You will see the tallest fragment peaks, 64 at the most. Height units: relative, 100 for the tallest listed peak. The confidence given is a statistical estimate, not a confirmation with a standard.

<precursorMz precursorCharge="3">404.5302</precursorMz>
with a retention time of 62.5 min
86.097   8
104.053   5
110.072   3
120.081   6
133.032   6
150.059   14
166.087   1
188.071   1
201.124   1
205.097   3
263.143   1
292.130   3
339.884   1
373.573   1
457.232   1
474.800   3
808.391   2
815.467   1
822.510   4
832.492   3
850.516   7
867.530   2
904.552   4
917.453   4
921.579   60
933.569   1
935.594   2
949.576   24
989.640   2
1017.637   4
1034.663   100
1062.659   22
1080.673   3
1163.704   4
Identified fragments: y1 at 166.087 | b3 at 457.232 | b6 at 808.391 | imm. H at 110.072 | imm. F at 120.081
Proposed sequence: YRHFFGHTF
Posterior probability: 90%
Elemental formula: C60H74N16O12; Calculated monoisotopic mass: 1210.5672 Da; Bonds covered: 3 of 8; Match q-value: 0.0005; Source protein: Cell cycle progression protein 1 (CCPG1, Q9ULG6); Organism: Homo sapiens; Observed mass: 1210.569 Da; Order not fixed by the main ion series: Y1-H3, F4-G6, H7-T8

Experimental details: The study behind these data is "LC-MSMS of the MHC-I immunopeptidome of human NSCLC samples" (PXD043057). The sample was prepared from Homo sapiens. Recorded for this sample: material: lung tumor tissue; clinical group: non-small cell lung carcinoma; extract: MHC class I immunoprecipitation (W6/32), eluted peptides. Take into account that no protease digestion was applied to these peptides. The measurements were made on orbitrap.